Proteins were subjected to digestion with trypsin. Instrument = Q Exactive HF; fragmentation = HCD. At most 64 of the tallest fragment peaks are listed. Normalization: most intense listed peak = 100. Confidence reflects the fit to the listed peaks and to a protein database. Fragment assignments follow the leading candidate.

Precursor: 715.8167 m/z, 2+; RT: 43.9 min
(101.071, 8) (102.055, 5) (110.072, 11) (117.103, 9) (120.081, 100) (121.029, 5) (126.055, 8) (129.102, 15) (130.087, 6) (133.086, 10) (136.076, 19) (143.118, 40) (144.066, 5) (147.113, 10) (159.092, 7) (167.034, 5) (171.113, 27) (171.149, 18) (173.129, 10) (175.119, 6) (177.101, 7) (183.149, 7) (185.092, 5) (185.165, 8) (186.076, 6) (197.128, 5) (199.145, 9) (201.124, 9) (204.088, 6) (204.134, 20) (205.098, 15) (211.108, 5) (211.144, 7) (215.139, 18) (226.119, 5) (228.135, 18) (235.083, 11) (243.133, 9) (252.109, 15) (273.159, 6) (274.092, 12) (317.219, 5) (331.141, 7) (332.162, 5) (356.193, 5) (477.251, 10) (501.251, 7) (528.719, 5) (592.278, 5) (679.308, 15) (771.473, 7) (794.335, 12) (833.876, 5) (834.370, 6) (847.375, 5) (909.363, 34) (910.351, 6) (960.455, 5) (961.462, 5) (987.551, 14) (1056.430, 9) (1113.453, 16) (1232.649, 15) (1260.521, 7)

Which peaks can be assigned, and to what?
{"y1": 147.113, "y2": 204.134, "y3": 317.219, "y4": 477.251, "y5": 592.278, "y6": 679.308, "y7": 794.335, "y8": 909.363, "y9": 1056.430, "y9²⁺": 528.719, "y10": 1113.453, "y11": 1260.521, "b2": 171.113, "y1-H2O": 129.102, "y1-NH3": 130.087, "a2": 143.118, "int. FG-CO": 177.101, "int. FG": 205.098, "int. C[Carbamidomethyl]IG": 331.141, "F immonium": 120.081}

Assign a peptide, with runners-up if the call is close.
{"AVFGFN[Deamidated]DSDC[Carbamidomethyl]IGK": "99%"}

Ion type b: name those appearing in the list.
b2.